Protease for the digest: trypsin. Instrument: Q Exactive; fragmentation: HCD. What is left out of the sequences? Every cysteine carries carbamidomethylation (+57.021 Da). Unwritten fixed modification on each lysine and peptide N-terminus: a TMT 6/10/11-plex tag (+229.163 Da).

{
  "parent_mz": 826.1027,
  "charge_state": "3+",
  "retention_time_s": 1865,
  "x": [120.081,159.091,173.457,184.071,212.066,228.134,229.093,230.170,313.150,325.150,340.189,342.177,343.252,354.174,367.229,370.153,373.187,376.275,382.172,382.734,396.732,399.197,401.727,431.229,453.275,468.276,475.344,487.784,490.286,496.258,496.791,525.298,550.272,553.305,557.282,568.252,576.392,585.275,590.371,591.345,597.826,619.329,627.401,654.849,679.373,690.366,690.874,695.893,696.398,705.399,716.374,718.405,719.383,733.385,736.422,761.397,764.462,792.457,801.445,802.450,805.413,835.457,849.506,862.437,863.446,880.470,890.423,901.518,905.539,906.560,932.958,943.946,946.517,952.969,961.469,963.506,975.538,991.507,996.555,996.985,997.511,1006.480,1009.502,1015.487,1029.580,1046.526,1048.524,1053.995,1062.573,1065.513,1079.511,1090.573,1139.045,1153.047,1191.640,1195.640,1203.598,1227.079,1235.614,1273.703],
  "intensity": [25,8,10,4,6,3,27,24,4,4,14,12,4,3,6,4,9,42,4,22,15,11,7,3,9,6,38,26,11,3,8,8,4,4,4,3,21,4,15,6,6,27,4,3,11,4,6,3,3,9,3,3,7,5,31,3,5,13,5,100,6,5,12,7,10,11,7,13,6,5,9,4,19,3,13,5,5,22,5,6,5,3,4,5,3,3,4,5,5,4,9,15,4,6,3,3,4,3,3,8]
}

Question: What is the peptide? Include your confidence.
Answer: {"NNLGWPYEPFQVPDDVK": "99%"}

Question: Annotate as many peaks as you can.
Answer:
- imm(F), 120.081
- imm(W), 159.091
- tag ion, 230.170
- int(PFQ), 373.187
- y1, 376.275
- y5^2, 401.727
- y2, 475.344
- y3, 590.371
- y4, 705.399
- y5, 802.450
- y6, 901.518
- y7, 1029.580
- b8, 1203.598
- y9, 1273.703